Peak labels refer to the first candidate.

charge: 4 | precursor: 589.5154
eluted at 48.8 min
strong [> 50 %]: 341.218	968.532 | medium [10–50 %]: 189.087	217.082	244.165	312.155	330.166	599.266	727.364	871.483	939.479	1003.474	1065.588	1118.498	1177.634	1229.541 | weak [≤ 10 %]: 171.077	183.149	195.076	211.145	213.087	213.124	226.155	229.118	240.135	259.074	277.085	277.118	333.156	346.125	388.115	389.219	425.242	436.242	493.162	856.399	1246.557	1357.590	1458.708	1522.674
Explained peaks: y2 at 244.17; y3 at 341.22; y8 at 939.48; y12 at 1458.71; b2 at 217.08; b3 at 346.13; b4 at 493.16; y2-H2O at 226.16; a2 at 189.09; internal-PKEED at 599.27
Peptide call: SEEM[+15.9949]FEQDFEKPKEEDPPK
P(correct): 90%
Molecular formula: C102H151N23O39S; Explained intensity: 44%; Backbone bonds with an ion: 7 of 18; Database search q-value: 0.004; Protein match: Enamelin (ENAM, Q9NRM1); Location: 216-234; Species: Homo sapiens; Precursor neutral mass: 2354.032 Da; Residues the ladder does not order: S1-E2, F5-Q7, D8-K11, P12-D16, P18-K19

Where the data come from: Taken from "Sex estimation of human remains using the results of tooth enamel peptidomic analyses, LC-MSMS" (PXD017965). Sample: Homo sapiens. Sample details: material: tooth enamel (archaeological remains). No protease was used to prepare these peptides. Instrument: Q Exactive.